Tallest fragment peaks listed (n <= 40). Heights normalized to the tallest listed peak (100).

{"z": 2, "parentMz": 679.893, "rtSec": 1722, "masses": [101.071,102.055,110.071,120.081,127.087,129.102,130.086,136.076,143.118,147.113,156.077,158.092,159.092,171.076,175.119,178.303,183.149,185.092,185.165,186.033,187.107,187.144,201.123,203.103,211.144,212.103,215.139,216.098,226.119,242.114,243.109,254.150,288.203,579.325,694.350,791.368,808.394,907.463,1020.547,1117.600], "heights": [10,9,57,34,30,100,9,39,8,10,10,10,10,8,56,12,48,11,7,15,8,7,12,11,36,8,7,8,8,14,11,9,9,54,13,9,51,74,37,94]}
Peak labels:
- y1 +R, 175.119
- y2 +I, 288.203
- y5 +SGF, 579.325
- y6 +D, 694.350
- y7 +N, 808.394
- y8 +V, 907.463
- y9 +L, 1020.547
- y10 +P, 1117.600
- y1-17, 158.092
- y7-17, 791.368
- int(PL-28), 183.149
- int(PL), 211.144
- F immonium, 120.081
Ranked matches:
1. LKPLVNDSGFIR, probability 98%
Intensity explained: 54%; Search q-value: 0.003

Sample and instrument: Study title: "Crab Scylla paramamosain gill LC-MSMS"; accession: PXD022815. Organism of origin: Scylla paramamosain. Protease for the digest: trypsin. Data were collected with HCD fragmentation on Orbitrap Fusion Lumos.